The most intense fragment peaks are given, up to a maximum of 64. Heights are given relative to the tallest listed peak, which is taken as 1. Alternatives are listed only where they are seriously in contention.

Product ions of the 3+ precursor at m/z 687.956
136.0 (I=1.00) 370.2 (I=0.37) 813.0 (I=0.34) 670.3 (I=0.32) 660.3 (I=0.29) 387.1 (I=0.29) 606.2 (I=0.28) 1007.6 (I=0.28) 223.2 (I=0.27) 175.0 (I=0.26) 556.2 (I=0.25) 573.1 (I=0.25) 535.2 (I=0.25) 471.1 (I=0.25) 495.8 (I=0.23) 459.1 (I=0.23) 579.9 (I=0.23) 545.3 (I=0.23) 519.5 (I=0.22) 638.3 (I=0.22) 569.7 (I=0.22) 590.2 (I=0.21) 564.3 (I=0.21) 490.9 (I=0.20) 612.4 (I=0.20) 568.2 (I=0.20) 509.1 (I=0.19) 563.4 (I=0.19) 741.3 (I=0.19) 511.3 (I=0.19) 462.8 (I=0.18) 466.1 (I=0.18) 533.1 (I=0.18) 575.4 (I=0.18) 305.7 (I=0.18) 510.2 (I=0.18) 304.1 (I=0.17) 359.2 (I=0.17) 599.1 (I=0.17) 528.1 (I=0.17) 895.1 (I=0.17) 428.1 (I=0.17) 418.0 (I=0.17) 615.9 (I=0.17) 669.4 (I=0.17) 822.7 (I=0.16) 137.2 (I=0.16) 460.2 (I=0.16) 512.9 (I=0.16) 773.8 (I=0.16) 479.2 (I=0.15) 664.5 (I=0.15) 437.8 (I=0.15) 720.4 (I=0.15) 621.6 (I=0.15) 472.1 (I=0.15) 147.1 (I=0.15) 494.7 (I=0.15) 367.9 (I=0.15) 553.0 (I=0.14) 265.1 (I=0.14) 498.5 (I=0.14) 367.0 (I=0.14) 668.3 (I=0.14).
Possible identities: {"ASYSGTS(ph)PSHSFISGEPDR": "50%", "AS(ph)YSGTSPSHSFISGEPDR": "20%", "ASYS(ph)GTSPSHSFISGEPDR": "10%", "ASYSGT(ph)SPSHSFISGEPDR": "5%"}
The site of the modification is ambiguous.
Precursor neutral mass: 2060.846 Da
Peaks accounted for, taking the likeliest candidate: 175.0: y1, 387.1: y3, 573.1: y5, 660.3: y6, 1007.6: y9, 466.1: b5, 528.1: b10²⁺, 773.8: b15²⁺, 370.2: y3-NH3, 556.2: y5-NH3, 304.1: b3-H2O, 479.2: b10-H3PO4²⁺, 136.0: Y immonium

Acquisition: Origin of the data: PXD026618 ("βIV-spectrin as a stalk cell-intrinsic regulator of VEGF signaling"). The sample material stems from Mus musculus. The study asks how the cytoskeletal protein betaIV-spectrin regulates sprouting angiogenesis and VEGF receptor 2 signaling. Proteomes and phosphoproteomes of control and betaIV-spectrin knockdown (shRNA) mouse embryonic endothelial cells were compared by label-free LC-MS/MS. Conditions of this sample: material: endothelial cells; extract: phosphopeptide enrichment, Fe-NTA. The spectra were recorded on Orbitrap Fusion Lumos. Fragments were measured at unit resolution, so match them within 0.5 m/z.